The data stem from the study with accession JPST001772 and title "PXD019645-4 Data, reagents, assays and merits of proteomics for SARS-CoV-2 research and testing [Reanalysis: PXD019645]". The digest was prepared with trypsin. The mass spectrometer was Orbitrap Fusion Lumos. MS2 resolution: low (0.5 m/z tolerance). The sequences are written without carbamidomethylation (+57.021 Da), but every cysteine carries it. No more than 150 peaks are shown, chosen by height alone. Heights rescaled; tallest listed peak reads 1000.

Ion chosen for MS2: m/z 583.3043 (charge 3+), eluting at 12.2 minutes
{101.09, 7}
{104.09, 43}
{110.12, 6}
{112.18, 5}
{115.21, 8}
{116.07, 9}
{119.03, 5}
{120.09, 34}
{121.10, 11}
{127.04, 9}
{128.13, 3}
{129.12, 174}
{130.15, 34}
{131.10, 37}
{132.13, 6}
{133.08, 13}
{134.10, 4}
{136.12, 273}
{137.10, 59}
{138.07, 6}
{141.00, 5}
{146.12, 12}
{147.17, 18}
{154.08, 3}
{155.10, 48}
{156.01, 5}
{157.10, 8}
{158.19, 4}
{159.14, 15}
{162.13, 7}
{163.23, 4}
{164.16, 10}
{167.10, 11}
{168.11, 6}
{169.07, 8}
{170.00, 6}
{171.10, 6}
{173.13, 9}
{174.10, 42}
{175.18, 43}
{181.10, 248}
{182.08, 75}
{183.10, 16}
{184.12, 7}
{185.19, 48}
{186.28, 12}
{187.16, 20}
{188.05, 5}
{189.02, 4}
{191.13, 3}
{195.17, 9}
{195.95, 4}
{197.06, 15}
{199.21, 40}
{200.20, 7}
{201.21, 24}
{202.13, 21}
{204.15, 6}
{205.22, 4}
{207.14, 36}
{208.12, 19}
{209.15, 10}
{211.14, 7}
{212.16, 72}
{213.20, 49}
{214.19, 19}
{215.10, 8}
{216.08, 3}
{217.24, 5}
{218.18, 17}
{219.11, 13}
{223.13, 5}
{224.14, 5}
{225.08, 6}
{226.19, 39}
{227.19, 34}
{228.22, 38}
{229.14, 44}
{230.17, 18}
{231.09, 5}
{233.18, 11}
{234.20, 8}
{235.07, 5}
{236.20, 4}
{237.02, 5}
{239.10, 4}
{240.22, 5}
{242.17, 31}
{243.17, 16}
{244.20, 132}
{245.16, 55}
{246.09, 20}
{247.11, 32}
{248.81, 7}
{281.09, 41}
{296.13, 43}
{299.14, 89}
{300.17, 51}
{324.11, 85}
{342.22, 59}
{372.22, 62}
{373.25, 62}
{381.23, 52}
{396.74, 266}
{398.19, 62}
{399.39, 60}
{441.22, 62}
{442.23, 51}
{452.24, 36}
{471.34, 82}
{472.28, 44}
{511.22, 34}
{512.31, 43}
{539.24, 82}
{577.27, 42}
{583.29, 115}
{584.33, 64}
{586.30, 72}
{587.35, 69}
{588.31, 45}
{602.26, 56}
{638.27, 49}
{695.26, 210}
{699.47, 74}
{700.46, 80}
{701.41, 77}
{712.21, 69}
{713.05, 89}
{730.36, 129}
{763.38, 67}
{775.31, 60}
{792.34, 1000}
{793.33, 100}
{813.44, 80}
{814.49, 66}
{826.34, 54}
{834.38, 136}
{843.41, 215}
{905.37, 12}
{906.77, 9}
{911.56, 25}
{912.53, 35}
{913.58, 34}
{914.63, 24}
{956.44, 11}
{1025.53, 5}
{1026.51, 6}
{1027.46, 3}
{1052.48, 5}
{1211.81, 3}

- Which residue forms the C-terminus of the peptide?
  Arginine (R)

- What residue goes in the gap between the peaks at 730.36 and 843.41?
  The residue matching the gap of 113.05 is leucine or isoleucine (L/I), residue mass 113.08.

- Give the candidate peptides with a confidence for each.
  MDNKLQLIPGVCGFR - high

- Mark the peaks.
  120.09: F immonium
175.18: y1
181.10: b3 2+ or y3-H2O 2+
247.11: b2
396.74: y7 2+
539.24: y4
602.26: b5
638.27: y5
695.26: y6
730.36: b6
775.31: y7-NH3
792.34: y7
793.33: y7 isotope
843.41: b7

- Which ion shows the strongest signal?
  m/z 792.34, ion y7, the last 7 residues (PGVCGFR), charge 1+.

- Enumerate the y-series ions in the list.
  y1, y4, y5, y6 and y7.

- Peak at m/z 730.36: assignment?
  At m/z 730.36 the ion is b6, which denotes the first 6 residues (MDNKLQ), charge 1+.

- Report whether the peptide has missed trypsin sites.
  Missed sites: 1, after K4.